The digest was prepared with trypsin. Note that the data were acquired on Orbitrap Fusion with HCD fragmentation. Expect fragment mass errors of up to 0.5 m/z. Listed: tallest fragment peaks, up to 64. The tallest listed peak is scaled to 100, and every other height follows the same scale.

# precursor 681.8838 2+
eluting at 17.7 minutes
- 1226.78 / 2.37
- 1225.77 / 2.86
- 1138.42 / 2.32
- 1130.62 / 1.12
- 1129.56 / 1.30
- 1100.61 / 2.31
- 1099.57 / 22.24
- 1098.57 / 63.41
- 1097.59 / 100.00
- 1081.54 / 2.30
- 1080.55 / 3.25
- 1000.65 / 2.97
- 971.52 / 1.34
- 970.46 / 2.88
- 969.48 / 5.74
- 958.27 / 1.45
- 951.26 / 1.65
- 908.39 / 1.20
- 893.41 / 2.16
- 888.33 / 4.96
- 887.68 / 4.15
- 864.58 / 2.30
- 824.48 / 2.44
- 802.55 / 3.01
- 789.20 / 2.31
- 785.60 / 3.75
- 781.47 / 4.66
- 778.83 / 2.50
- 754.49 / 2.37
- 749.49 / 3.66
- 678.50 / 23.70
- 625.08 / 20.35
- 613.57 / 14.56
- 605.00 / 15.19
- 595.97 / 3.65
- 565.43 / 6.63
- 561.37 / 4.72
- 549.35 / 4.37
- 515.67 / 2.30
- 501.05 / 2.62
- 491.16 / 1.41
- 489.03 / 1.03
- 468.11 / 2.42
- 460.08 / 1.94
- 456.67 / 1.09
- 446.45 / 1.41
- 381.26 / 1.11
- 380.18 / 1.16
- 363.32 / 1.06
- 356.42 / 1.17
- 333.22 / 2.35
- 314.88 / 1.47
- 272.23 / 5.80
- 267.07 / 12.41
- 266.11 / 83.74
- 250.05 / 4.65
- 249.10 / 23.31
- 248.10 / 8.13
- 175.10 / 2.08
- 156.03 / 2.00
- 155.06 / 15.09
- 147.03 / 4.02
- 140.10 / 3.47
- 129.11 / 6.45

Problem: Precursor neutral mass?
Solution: That works out to 1361.753 Da: (m/z − 1.00728) × 2.

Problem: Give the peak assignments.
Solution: 147.03 y1+ +K, 333.22 y3+ +VS, 1000.65 y10+, 501.05 y10++, 1097.59 y11+ +P, 549.35 y11++, 1225.77 y12+ +Q, 613.57 y12++, 266.11 b2+ +HQ, 789.20 b8+, 1129.56 b11+ +QIV, 129.11 y1-H2O+, 1080.55 y11-NH3+, 248.10 b2-H2O+, 249.10 b2-NH3+, 1081.54 y11-NH3+ iso1, 1098.57 y11+ iso1, 1130.62 b11+ iso1, 1226.78 y12+ iso1

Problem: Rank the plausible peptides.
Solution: HQPGGGRVQIVSK (near certain)

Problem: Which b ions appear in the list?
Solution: b2, b8 and b11.

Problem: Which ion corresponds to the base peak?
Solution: Ion y11+ is the peak at m/z 1097.59: the last 11 residues (PGGGRVQIVSK), charge 1+.

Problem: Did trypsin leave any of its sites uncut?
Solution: 1 left uncut: after R7.